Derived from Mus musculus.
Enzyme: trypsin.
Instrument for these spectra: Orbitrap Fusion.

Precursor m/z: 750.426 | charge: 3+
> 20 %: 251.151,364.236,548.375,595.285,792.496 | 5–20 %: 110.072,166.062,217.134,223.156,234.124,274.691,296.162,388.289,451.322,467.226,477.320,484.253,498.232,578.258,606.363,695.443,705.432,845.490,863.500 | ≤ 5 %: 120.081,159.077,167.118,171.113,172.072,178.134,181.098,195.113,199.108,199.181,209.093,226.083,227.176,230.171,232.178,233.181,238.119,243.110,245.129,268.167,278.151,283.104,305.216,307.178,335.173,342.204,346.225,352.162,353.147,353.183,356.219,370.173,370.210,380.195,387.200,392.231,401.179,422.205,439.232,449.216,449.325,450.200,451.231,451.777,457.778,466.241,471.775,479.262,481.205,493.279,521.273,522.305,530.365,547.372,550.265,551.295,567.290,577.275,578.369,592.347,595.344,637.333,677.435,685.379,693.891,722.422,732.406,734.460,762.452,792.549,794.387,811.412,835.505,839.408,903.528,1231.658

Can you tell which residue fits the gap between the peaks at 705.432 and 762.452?
Subtraction gives 57.020, which matches the residue mass of glycine (G) (57.021).

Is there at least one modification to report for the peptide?
Yes - a TMTpro tag on K18.

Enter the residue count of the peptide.
Number of residues: 18.

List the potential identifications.
LHIIEVGTPPTGNQPFPK[TMTpro] [0.99]

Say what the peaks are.
- immonium H, 110.072
- immonium F, 120.081
- internal-GT, 159.077
- internal-PP-CO, 167.118
- internal-TP-CO, 171.113
- internal-GN, 172.072
- internal-TP-H2O, 181.098
- internal-PP, 195.113
- internal-TP, 199.108
- internal-II-CO, 199.181
- internal-PF-CO, 217.134
- a2, 223.156
- internal-II, 227.176
- internal-NQ, 243.110
- internal-PF, 245.129
- b2, 251.151
- y2++, 274.691
- internal-TPP-H2O, 278.151
- internal-TPP, 296.162
- whole tag, 305.216
- internal-IEV, 342.204
- b3-H2O, 346.225
- internal-GTPP, 353.183
- internal-IIE, 356.219
- b3, 364.236
- internal-PTGN, 370.173
- internal-TGNQ, 401.179
- a4, 449.325
- y1, 451.322
- internal-PPTGN, 467.226
- b9-H2O++, 471.775
- b4, 477.320
- internal-HIIE, 493.279
- internal-PTGNQ, 498.232
- y2-H2O, 530.365
- y2, 548.375
- a5, 578.369
- internal-PPTGNQ, 595.285
- b5, 606.363
- y3-H2O, 677.435
- y10-NH3++, 685.379
- y10++, 693.891
- y3, 695.443
- b6, 705.432
- a7, 734.460
- b7, 762.452
- y4, 792.496
- a8, 835.505
- b8-H2O, 845.490
- b8, 863.500
- y5-NH3, 903.528

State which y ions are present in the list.
y1, y2, y3, y4 and y10.